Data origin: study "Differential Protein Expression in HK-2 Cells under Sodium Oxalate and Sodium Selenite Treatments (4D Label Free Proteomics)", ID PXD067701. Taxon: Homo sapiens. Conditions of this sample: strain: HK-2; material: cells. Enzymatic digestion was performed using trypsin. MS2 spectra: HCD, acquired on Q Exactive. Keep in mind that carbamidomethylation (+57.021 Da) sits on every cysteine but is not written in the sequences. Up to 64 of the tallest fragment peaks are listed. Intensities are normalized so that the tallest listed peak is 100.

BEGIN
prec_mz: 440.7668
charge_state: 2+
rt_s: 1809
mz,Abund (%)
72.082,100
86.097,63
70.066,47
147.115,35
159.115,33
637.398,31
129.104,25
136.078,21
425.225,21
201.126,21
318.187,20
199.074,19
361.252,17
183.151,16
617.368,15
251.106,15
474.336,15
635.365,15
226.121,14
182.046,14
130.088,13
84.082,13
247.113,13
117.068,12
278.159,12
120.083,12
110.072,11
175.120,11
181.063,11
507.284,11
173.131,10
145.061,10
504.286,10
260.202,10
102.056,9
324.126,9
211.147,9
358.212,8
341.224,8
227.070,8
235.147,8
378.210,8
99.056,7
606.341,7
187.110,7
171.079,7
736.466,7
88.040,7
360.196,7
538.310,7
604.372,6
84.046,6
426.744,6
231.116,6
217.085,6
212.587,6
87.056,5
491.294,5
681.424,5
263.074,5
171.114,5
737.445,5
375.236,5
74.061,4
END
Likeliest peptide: GSVYITLK (very high, 99%)
PTMs: none; Molecular formula: C41H69N9O12; Monoisotopic mass: 879.5066 Da; Mass error: +14.2 ppm; Explained intensity: 45%; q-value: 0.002; Protein: Signal recognition particle 14 kDa protein (SRP14, P37108); Organism: Homo sapiens; Specificity: one end was not made by the enzyme
Explained peaks: imm V (72.08), imm T (74.06), imm K-NH3 (84.08), imm L/I (86.10), a2+ (117.07), y1-H2O+ (129.10), y1-NH3+ (130.09), imm Y (136.08), b2+ (145.06), y1+ (147.12), b3-H2O+ (226.12), y2+ (260.20), internal YIT-H2O (360.20), y3+ (361.25), internal YIT (378.21), y4+ (474.34), internal YITL (491.29), y5+ (637.40), y6+ (736.47)